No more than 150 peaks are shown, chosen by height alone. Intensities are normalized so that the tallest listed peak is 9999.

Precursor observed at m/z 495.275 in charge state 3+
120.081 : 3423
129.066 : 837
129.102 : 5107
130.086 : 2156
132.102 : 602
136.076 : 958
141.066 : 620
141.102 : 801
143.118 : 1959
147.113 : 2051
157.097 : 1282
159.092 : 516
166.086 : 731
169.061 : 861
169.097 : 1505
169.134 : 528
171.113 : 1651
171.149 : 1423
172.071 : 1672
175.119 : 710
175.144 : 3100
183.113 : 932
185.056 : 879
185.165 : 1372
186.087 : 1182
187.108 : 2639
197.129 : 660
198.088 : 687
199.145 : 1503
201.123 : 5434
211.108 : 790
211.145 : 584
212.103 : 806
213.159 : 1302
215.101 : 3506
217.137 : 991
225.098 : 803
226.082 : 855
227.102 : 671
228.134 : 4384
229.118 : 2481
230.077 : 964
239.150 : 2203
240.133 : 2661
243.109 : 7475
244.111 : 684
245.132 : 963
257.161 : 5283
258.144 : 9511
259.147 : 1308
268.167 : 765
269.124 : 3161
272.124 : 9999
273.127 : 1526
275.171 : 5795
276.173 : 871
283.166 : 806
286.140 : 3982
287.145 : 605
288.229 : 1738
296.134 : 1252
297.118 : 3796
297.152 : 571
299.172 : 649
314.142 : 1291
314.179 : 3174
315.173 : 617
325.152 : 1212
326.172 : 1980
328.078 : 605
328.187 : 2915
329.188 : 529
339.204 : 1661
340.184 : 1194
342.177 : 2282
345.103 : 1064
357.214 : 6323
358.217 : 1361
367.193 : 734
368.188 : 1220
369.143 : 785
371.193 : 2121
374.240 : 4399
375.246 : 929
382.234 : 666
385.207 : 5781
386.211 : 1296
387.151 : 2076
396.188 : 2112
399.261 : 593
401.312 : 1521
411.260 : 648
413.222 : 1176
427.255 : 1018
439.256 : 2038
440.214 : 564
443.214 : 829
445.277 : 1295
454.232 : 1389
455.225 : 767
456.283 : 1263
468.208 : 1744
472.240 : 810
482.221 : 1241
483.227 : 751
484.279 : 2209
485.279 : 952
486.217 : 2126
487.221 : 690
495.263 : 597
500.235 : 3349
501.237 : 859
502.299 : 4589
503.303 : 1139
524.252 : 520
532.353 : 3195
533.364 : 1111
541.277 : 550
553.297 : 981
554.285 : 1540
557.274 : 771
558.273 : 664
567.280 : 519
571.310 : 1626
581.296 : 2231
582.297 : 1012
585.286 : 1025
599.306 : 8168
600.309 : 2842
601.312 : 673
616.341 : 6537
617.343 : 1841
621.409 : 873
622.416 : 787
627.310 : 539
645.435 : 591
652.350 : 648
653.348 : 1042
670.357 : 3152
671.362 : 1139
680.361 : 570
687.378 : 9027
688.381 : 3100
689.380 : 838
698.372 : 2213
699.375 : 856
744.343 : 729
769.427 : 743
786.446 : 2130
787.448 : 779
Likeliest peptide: VGDIVDVVANGAVQK [99%]
Theoretical neutral mass: 1482.8042 Da; Matched intensity: 64%; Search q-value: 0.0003; Stretches of unproven order: V1-G2
Peak labels: 129.066 int GA | 129.102 a2+ | 130.086 y1-NH3+ | 143.118 int VA-CO | 147.113 y1+ | 157.097 b2+ | 171.113 int VA | 171.149 int VV-CO | 172.071 int NG | 185.165 int IV-CO | 186.087 int AN | 187.108 int VD-CO | 199.145 int VV | 201.123 int DI-CO | 213.159 int IV | 215.101 int VD | 228.134 int VQ | 229.118 int DI | 243.109 int ANG | 244.111 int ANG iso1 | 257.161 y2-H2O+ | 258.144 y2-NH3+ | 259.147 y2-NH3+ iso1 | 272.124 b3+ | 273.127 b3+ iso1 | 275.171 y2+ | 276.173 y2+ iso1 | 286.140 int GDI | 287.145 int GDI iso1 | 299.172 int AVQ | 328.187 int DIV | 329.188 int DIV iso1 | 342.177 int VANG | 357.214 y3-NH3+ | 358.217 y3-NH3+ iso1 | 374.240 y3+ | 375.246 y3+ iso1 | 385.207 b4+ | 386.211 b4+ iso1 | 427.255 int IVDV | 443.214 int DIVD | 445.277 y4+ | 456.283 a5+ | 484.279 b5+ | 485.279 b5+ iso1 | 502.299 y5+ | 503.303 y5+ iso1 | 571.310 a6+ | 581.296 b6-H2O+ | 582.297 b6-H2O+ iso1 | 599.306 b6+ | 600.309 b6+ iso1 | 601.312 b6+ iso2 | 616.341 y6+ | 617.343 y6+ iso1 | 670.357 y7-NH3+ | 671.362 y7-NH3+ iso1 | 680.361 b7-H2O+ | 687.378 y7+ | 688.381 y7+ iso1 | 689.380 y7+ iso2 | 698.372 b7+ | 699.375 b7+ iso1 | 769.427 y8-NH3+ | 786.446 y8+ | 787.448 y8+ iso1

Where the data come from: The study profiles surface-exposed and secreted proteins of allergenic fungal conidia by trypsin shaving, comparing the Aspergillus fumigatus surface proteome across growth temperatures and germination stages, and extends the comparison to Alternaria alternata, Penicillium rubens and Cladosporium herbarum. Recorded for this sample: organism: Alternaria alternata; material: resting conidia. The digesting enzyme was trypsin. Acquisition was done on Q Exactive.